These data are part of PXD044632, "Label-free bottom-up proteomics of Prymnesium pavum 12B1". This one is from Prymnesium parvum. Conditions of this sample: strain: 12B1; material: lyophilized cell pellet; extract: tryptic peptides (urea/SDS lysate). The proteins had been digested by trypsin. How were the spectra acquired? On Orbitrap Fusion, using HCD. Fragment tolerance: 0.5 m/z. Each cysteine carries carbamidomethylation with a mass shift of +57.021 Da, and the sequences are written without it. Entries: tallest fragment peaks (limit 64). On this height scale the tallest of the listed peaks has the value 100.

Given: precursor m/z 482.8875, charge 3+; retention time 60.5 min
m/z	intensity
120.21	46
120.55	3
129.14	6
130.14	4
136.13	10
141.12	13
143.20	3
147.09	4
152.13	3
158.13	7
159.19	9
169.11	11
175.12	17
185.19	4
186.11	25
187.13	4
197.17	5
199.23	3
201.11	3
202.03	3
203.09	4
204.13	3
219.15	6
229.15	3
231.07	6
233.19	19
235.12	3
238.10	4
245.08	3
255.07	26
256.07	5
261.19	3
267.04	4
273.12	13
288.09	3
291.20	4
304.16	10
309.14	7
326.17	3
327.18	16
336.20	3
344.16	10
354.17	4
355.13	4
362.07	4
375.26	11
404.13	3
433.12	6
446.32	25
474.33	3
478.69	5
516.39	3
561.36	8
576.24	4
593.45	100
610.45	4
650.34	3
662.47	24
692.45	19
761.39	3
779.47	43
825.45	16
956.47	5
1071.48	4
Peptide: FLDDMYTKEER
How sure: firm
PTMs: none
Molecular formula: C63H95N15O22S
Precursor mass error: -6.2 ppm
Share of listed intensity explained: 43%
Backbone bonds with an ion: 9 of 10
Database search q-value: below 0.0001
Species: Prymnesium parvum
Fragment ions: 120.21: immonium F, 136.13: immonium Y, 158.13: y1-NH3, 175.12: y1, 233.19: a2, 261.19: b2, 304.16: y2, 478.69: y7²⁺, 561.36: y4, 593.45: y9²⁺, 650.34: y10²⁺, 662.47: y5, 825.45: y6, 956.47: y7, 1071.48: y8